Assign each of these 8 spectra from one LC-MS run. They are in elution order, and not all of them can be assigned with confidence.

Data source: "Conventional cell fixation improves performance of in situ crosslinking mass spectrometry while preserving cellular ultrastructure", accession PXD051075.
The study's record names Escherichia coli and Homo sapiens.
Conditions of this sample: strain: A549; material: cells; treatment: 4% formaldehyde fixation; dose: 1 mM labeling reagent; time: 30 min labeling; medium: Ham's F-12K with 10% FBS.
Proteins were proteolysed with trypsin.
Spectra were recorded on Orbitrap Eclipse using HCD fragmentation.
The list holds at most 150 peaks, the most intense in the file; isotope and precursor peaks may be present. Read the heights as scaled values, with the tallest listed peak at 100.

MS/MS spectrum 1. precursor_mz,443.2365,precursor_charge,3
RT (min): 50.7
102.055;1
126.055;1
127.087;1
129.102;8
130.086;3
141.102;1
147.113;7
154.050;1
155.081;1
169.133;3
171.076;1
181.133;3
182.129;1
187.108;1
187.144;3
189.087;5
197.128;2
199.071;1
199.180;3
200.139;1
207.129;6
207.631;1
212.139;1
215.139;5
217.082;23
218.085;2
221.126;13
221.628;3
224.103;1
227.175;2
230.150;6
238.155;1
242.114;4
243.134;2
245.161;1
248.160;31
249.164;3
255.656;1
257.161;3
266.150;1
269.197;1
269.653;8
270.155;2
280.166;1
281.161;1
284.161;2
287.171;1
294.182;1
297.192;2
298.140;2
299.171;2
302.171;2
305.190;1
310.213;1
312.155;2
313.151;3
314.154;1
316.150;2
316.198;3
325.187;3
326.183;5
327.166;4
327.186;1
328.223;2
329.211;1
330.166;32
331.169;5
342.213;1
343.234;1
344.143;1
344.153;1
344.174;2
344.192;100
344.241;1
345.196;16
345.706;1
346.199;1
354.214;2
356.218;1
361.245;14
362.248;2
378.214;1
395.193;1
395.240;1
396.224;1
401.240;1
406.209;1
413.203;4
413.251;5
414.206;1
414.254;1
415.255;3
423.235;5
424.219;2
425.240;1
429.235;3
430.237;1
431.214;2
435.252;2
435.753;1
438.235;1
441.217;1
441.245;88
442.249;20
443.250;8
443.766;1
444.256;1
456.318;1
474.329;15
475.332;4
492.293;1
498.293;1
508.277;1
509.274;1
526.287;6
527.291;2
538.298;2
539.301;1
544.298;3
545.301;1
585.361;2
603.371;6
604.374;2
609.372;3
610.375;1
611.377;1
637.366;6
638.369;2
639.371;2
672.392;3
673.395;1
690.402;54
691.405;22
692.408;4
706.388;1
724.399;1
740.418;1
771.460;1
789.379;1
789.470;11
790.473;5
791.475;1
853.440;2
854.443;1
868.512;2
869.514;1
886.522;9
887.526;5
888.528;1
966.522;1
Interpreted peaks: none
ID: no peptide assigned

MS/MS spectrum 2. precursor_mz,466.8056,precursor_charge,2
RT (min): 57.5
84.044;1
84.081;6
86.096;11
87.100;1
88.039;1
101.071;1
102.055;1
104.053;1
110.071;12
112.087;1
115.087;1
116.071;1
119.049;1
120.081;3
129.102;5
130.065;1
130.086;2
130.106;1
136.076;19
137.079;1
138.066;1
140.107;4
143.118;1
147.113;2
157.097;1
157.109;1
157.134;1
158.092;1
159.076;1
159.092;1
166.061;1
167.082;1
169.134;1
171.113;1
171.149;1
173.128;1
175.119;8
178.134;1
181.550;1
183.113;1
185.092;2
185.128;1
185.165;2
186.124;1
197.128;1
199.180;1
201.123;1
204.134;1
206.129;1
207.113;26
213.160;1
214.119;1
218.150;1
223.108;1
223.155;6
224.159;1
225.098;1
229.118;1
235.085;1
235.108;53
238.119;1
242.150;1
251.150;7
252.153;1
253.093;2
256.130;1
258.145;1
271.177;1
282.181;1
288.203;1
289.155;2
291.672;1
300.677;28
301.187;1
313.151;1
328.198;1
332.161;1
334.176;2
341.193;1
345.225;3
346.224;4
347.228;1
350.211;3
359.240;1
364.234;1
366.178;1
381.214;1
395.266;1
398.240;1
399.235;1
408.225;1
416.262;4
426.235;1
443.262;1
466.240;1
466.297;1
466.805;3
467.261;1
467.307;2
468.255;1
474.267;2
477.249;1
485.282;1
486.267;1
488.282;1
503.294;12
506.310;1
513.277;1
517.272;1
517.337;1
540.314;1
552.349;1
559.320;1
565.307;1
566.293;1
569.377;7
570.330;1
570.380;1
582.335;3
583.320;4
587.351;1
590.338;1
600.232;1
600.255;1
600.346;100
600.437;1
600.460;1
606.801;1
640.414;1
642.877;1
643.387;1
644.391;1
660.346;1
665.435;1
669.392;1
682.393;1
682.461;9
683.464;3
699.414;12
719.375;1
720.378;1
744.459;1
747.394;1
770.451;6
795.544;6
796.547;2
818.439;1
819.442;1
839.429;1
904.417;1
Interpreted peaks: 175.119 y1 +R; 288.203 y2 +I; 569.377 y4 +PK[Propionyl]; 682.461 y5 +L; 795.544 y6 +L; 251.150 b2 +HL; 364.234 b3 +L; 157.109 y1-H2O; 158.092 y1-NH3; 271.177 y2-NH3; 552.349 y4-NH3; 665.435 y5-NH3; 346.224 b3-H2O; 223.155 a2; 466.805 precursor 2+; 86.096 imm. L/I; 110.071 imm. H; 112.087 imm. R-NH3; 87.100 imm. L/I isotope; 224.159 a2 isotope; 252.153 b2 isotope; 347.228 b3-H2O isotope; 467.307 precursor 2+ isotope; 570.380 y4 isotope; 683.464 y5 isotope; 796.547 y6 isotope
ID: HLLPK[Propionyl]IR
Confidence: medium

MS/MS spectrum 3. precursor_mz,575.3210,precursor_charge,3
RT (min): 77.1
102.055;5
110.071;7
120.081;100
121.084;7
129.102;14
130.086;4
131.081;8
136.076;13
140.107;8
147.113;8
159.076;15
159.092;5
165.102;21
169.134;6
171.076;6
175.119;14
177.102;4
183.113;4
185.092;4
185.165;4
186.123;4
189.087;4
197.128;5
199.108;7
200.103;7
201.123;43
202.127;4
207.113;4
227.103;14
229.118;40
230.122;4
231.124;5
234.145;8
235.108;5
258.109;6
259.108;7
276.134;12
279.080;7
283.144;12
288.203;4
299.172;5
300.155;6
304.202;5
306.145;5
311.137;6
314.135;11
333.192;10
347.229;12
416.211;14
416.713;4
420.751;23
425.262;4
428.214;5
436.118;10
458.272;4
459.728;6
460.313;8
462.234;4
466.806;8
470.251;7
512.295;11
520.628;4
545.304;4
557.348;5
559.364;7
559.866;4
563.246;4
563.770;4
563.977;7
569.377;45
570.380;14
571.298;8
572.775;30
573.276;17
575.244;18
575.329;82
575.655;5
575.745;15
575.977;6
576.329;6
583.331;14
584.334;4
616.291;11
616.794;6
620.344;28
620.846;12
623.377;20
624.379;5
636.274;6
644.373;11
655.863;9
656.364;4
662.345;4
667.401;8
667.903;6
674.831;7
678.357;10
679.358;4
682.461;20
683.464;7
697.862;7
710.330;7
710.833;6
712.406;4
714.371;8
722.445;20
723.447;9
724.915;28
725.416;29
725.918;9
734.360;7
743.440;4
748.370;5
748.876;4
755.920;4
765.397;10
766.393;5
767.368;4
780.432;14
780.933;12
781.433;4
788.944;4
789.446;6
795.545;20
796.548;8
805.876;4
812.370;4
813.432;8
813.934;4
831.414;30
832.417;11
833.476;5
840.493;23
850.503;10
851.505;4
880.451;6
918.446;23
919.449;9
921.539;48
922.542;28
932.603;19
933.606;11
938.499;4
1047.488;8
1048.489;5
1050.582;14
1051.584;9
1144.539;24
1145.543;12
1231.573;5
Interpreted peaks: 175.119 y1 +R; 288.203 y2 +I; 569.377 y4 +PK[Propionyl]; 682.461 y5 +L; 795.545 y6 +L; 932.603 y7 +H; 466.806 y7 2+; 559.364 y9 2+ +GK; 667.401 y11 2+ +TD; 724.915 y12 2+ +D; 788.944 y13 2+ +Q; 276.134 b2 +FQ; 780.432 y13-NH3 2+; 259.108 b2-NH3; 110.071 imm. H; 120.081 imm. F; 121.084 imm. F isotope; 559.866 y9 2+ isotope; 570.380 y4 isotope; 667.903 y11 2+ isotope; 683.464 y5 isotope; 725.416 y12 2+ isotope; 725.918 y12 2+ 2nd isotope; 780.933 y13-NH3 2+ isotope; 781.433 y13-NH3 2+ 2nd isotope; 789.446 y13 2+ isotope; 796.548 y6 isotope; 933.606 y7 isotope
ID: FQDTDGKHLLPK[Propionyl]IR
Confidence: fairly high
Molecular formula: C78H126N22O22 | Precursor error: -0.3 ppm

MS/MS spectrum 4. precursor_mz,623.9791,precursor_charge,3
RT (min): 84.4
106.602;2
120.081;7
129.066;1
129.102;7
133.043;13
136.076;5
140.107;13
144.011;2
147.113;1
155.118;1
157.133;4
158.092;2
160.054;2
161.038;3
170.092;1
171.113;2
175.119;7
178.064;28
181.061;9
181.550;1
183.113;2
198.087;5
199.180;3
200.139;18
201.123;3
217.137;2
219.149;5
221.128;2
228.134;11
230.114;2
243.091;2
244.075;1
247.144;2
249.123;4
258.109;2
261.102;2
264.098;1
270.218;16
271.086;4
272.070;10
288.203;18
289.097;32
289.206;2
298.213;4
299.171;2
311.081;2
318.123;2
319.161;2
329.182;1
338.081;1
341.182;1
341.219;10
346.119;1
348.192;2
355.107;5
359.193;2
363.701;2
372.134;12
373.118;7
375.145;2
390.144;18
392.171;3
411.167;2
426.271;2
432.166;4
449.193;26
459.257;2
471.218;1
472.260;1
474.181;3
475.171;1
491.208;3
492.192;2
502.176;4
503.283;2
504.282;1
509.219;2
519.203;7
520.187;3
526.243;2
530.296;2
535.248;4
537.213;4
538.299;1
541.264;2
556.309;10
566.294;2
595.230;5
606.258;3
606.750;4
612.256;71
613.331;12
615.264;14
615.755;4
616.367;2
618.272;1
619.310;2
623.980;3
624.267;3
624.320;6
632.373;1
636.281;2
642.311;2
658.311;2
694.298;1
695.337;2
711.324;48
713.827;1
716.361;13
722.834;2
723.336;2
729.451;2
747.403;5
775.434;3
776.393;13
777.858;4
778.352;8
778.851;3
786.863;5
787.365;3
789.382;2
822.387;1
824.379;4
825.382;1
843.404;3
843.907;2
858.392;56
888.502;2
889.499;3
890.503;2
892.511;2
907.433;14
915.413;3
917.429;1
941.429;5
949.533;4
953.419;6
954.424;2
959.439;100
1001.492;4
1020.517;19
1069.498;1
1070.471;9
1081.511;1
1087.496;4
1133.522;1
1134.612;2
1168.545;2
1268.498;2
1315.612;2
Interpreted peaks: 175.119 y1 +R; 288.203 y2 +I; 566.294 y4 +YD; 695.337 y5 +E; 824.379 y6 +E; 953.419 y7 +E; 1081.511 y8 +K; 541.264 y8 2+; 1168.545 y9 +S; 1315.612 y10 +F; 658.311 y10 2+; 722.834 y11 2+ +E; 786.863 y12 2+ +Q; 843.404 y13 2+ +L; 298.213 b2 +K[Propionyl]L; 426.271 b3 +Q; 459.257 b7 2+; 158.092 y1-NH3; 713.827 y11-H2O 2+; 777.858 y12-H2O 2+; 778.352 y12-NH3 2+; 157.133 a1; 270.218 a2; 623.980 precursor 3+; 120.081 imm. F; 136.076 imm. Y; 289.206 y2 isotope; 624.320 precursor 3+ isotope; 723.336 y11 2+ isotope; 778.851 y12-NH3 2+ isotope; 787.365 y12 2+ isotope; 825.382 y6 isotope; 843.907 y13 2+ isotope; 954.424 y7 isotope
ID: K[Propionyl]LQEFSKEEEYDIR
Confidence: low

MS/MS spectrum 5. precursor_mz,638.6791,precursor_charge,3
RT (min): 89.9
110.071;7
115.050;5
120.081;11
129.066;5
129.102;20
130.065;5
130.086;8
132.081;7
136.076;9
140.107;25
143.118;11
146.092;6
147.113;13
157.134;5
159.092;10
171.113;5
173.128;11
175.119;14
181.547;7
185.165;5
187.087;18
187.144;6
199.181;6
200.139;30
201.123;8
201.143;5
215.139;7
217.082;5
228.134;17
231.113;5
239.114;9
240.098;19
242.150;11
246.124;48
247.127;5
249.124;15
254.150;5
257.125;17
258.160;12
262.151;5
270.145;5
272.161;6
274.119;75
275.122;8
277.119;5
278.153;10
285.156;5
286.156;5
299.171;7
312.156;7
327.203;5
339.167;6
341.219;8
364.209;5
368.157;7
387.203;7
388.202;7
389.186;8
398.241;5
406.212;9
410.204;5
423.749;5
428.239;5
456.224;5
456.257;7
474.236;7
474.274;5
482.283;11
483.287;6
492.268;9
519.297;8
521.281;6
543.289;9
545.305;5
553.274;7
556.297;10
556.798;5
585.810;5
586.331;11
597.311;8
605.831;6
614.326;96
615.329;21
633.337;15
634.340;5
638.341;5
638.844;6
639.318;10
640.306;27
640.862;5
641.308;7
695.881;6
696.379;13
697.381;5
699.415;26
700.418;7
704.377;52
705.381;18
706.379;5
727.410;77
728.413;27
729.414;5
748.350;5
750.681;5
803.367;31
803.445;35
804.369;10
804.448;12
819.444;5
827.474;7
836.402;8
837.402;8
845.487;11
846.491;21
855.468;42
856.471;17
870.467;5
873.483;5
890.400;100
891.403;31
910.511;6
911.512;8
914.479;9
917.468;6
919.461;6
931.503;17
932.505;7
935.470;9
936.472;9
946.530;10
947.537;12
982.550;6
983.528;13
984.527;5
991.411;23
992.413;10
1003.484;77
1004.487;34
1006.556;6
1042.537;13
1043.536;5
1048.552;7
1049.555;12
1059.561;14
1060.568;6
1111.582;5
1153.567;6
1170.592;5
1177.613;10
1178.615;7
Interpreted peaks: 147.113 y1 +K; 278.153 y2 +M; 406.212 y3 +Q; 519.297 y4 +L; 633.337 y5 +N; 704.377 y6 +A; 803.445 y7 +V; 931.503 y8 +Q; 1059.561 y9 +Q; 456.257 b3 +RK[Propionyl]D; 543.289 b4 +S; 614.326 b5 +A; 727.410 b6 +I; 364.209 b6 2+; 855.468 b7 +Q; 428.239 b7 2+; 983.528 b8 +Q; 492.268 b8 2+; 1111.582 b9 +Q; 556.297 b9 2+; 605.831 b10 2+ +V; 129.102 y1-H2O; 130.086 y1-NH3; 388.202 y3-H2O; 389.186 y3-NH3; 914.479 y8-NH3; 1042.537 y9-NH3; 1170.592 y10-NH3; 870.467 y15-H2O 2+; 586.331 a5; 699.415 a6; 827.474 a7; 254.150 internal SAI-H2O; 272.161 internal SAI; 285.156 internal VAN; 299.171 internal QVA; 398.241 internal VANL; 556.798 b9 2+ isotope; 615.329 b5 isotope; 634.340 y5 isotope; 700.418 a6 isotope; 705.381 y6 isotope; 706.379 y6 2nd isotope; 728.413 b6 isotope; 729.414 b6 2nd isotope; 804.448 y7 isotope; 856.471 b7 isotope; 932.505 y8 isotope; 984.527 b8 isotope; 1043.536 y9-NH3 isotope; 1060.568 y9 isotope
ID: RK[Propionyl]DSAIQQQVANLQMK
Confidence: fairly high
Molecular formula: C80H140N26O26S | Precursor error: +0.1 ppm

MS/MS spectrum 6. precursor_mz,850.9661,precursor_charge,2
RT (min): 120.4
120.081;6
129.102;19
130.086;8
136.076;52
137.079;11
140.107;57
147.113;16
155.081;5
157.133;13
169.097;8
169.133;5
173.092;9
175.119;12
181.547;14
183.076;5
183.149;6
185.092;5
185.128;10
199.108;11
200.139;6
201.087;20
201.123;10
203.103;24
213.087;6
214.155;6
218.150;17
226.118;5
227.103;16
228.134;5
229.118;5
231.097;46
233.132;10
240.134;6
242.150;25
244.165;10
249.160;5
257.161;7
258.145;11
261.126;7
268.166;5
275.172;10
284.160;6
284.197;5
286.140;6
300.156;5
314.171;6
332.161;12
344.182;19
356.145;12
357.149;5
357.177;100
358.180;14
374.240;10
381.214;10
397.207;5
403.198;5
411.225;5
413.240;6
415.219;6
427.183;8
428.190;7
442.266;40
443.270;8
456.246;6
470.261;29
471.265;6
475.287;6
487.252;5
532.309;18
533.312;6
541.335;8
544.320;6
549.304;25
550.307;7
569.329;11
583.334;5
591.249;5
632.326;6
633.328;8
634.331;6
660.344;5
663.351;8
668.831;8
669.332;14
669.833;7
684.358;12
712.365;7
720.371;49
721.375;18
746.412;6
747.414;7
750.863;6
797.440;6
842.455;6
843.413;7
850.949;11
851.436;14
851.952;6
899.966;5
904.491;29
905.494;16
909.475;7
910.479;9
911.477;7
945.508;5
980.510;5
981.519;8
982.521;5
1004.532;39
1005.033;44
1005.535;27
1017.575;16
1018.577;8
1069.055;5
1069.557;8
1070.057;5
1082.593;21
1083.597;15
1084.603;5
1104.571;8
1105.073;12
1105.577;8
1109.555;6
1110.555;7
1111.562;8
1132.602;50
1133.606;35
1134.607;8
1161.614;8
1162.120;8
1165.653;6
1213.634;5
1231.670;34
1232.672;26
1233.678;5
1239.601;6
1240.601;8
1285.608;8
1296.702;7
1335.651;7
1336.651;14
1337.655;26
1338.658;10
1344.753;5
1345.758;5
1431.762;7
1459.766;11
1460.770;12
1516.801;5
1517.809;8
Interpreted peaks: 147.113 y1 +K; 275.172 y2 +Q; 374.240 y3 +V; 475.287 y4 +T; 532.309 y5 +G; 663.351 y6 +M; 720.371 y7 +G; 904.491 y8 +K[Propionyl]; 1017.575 y9 +I; 1132.602 y10 +D; 1231.670 y11 +V; 1344.753 y12 +I; 1516.801 y14 +GD; 242.150 b2 +K[Propionyl]G; 357.177 b3 +D; 470.261 b4 +I; 569.329 b5 +V; 684.358 b6 +D; 797.440 b7 +I; 129.102 y1-H2O; 130.086 y1-NH3; 257.161 y2-H2O; 258.145 y2-NH3; 157.133 a1; 214.155 a2; 442.266 a4; 541.335 a5; 842.455 precursor-NH3 2+; 286.140 internal GDI; 413.240 internal DIK[Propionyl]; 358.180 b3 isotope; 443.270 a4 isotope; 471.265 b4 isotope; 533.312 y5 isotope; 721.375 y7 isotope; 905.494 y8 isotope; 1018.577 y9 isotope; 1133.606 y10 isotope; 1134.607 y10 2nd isotope; 1232.672 y11 isotope; 1233.678 y11 2nd isotope; 1345.758 y12 isotope; 1517.809 y14 isotope
ID: K[Propionyl]GDIVDIK[Propionyl]GMGTVQK
Confidence: fairly high
Molecular formula: C74H129N19O24S | Precursor error: -0.1 ppm

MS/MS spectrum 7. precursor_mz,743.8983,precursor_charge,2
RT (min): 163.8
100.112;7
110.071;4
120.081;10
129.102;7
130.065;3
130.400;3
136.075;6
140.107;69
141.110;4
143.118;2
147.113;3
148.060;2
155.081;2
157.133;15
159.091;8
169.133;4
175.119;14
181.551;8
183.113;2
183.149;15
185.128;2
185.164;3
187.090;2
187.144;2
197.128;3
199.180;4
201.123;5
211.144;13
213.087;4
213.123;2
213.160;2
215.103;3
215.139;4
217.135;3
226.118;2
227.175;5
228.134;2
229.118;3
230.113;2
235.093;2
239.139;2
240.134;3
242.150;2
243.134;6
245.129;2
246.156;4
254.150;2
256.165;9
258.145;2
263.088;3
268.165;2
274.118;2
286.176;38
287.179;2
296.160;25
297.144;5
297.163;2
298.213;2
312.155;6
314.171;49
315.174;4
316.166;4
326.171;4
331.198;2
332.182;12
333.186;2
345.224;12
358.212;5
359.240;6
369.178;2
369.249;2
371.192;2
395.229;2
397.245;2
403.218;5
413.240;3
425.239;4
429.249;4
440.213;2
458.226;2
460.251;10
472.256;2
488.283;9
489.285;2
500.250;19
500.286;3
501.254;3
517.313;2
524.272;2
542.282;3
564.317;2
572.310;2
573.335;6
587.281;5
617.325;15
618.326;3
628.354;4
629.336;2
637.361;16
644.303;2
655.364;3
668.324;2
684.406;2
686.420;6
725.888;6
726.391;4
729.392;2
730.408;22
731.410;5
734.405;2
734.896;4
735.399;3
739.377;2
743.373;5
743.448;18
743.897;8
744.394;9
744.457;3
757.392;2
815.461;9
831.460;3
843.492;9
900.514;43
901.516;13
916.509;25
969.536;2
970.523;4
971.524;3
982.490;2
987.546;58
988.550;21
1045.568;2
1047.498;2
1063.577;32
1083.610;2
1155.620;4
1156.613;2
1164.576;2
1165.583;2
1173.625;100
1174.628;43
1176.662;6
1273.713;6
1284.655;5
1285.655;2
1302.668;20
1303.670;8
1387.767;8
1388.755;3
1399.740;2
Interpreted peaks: 175.119 y1 +R; 246.156 y2 +A; 359.240 y3 +L; 488.283 y4 +E; 617.325 y5 +E; 730.408 y6 +L; 843.492 y7 +L; 900.514 y8 +G; 987.546 y9 +S; 1173.625 y10 +W; 1302.668 y11 +E; 314.171 b2 +K[Propionyl]E; 500.250 b3 +W; 587.281 b4 +S; 644.303 b5 +G; 757.392 b6 +L; 413.240 y7-H2O 2+; 969.536 y9-H2O; 970.523 y9-NH3; 1155.620 y10-H2O; 1284.655 y11-H2O; 296.160 b2-H2O; 297.144 b2-NH3; 739.377 b6-H2O; 982.490 b8-NH3; 157.133 a1; 286.176 a2; 472.256 a3; 729.392 a6; 734.896 precursor-H2O 2+; 743.897 precursor 2+; 185.128 internal LA; 199.180 internal LL-CO; 215.139 internal LE-CO; 227.175 internal LL; 240.134 internal SGL-H2O; 243.134 internal LE; 258.145 internal SGL; 274.118 internal WS; 159.091 imm. W; 287.179 a2 isotope; 297.163 b2-H2O isotope; 315.174 b2 isotope; 489.285 y4 isotope; 501.254 b3 isotope; 618.326 y5 isotope; 731.410 y6 isotope; 735.399 precursor-H2O 2+ isotope; 744.394 precursor 2+ isotope; 901.516 y8 isotope; 971.524 y9-NH3 isotope; 988.550 y9 isotope; 1174.628 y10 isotope; 1285.655 y11-H2O isotope; 1303.670 y11 isotope
ID: K[Propionyl]EWSGLLEELAR
Confidence: fairly high
Molecular formula: C67H107N17O21 | Precursor error: -0.5 ppm

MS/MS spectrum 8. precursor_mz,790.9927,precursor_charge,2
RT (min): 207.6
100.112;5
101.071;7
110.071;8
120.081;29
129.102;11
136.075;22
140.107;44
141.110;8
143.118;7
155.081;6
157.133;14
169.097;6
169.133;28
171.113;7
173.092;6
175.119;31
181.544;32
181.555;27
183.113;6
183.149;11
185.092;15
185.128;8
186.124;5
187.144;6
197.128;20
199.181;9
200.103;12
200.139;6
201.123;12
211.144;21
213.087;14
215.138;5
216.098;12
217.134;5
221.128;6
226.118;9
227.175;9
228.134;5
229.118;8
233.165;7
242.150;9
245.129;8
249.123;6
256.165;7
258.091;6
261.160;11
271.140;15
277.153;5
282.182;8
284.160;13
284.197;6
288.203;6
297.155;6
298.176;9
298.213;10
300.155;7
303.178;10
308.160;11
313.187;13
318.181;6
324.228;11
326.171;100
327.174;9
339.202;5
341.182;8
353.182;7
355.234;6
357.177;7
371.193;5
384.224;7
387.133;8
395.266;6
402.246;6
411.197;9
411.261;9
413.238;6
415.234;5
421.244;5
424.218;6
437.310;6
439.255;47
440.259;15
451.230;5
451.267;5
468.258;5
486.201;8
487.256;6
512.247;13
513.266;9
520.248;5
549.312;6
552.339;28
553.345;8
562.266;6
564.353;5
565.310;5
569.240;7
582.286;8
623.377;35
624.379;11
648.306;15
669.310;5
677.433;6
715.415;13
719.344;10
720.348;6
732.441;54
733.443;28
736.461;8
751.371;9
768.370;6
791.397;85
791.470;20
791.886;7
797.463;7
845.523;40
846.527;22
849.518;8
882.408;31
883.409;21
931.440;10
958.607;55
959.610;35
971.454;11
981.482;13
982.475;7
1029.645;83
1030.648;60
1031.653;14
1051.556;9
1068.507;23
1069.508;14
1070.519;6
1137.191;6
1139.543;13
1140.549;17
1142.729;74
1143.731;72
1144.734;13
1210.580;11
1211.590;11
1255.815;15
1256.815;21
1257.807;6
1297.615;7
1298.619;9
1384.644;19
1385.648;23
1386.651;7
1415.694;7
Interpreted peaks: 175.119 y1 +R; 288.203 y2 +L; 451.267 y3 +Y; 732.441 y5 +PK[Propionyl]; 845.523 y6 +I; 958.607 y7 +I; 1029.645 y8 +A; 1142.729 y9 +L; 1255.815 y10 +L; 213.087 b2 +DP; 326.171 b3 +L; 439.255 b4 +L; 552.339 b5 +L; 623.377 b6 +A; 736.461 b7 +I; 715.415 y5-NH3; 308.160 b3-H2O; 421.244 b4-H2O; 185.092 a2; 298.176 a3; 411.261 a4; 157.133 internal LA-CO; 183.149 internal PL-CO; 185.128 internal LA; 199.181 internal LL-CO; 211.144 internal PL; 227.175 internal LL; 277.153 internal YL; 282.182 internal PK[Propionyl]; 298.213 internal LLA; 324.228 internal PLL; 395.266 internal IPK[Propionyl]; 437.310 internal PLLL; 136.075 imm. Y; 327.174 b3 isotope; 440.259 b4 isotope; 553.345 b5 isotope; 624.379 b6 isotope; 733.443 y5 isotope; 846.527 y6 isotope; 959.610 y7 isotope; 1030.648 y8 isotope; 1031.653 y8 2nd isotope; 1143.731 y9 isotope; 1144.734 y9 2nd isotope; 1256.815 y10 isotope
ID: DPLLLAIIPK[Propionyl]YLR
Confidence: fairly high
Molecular formula: C77H129N17O18 | Precursor error: +0.4 ppm